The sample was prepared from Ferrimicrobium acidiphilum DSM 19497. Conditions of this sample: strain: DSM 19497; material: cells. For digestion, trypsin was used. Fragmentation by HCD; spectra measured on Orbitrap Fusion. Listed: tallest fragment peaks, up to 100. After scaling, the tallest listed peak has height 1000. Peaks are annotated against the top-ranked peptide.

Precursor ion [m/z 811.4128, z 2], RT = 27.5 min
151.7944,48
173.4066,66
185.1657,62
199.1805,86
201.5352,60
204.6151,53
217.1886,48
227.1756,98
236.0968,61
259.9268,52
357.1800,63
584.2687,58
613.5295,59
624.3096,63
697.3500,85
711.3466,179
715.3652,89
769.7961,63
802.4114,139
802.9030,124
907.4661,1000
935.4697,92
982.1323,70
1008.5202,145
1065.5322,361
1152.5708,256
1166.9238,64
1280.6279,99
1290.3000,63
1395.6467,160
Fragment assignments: 199.1805 [a2] | 227.1756 [b2] | 357.1800 [internal LDQ] | 624.3096 [y5] | 697.3500 [b7-H2O] | 711.3466 [y6] | 715.3652 [b7] | 802.4114 [precursor-H2O++] | 802.9030 [precursor-NH3++] | 907.4661 [y8] | 1008.5202 [y9] | 1065.5322 [y10] | 1152.5708 [y11] | 1280.6279 [y12] | 1395.6467 [y13]
Suggested sequence: LLDQSGTPVSSSQFR, probability 99%
Mods: none
Formula: C69H112N20O25
Mass error: +0.2 ppm
Explained intensity: 76%
Cleavages seen: 8 of 14
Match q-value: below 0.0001
Protein match: AhpC/TSA family protein (FEAC_19460, A0A0D8FT96)
Position in protein: 428-442
Species: Ferrimicrobium acidiphilum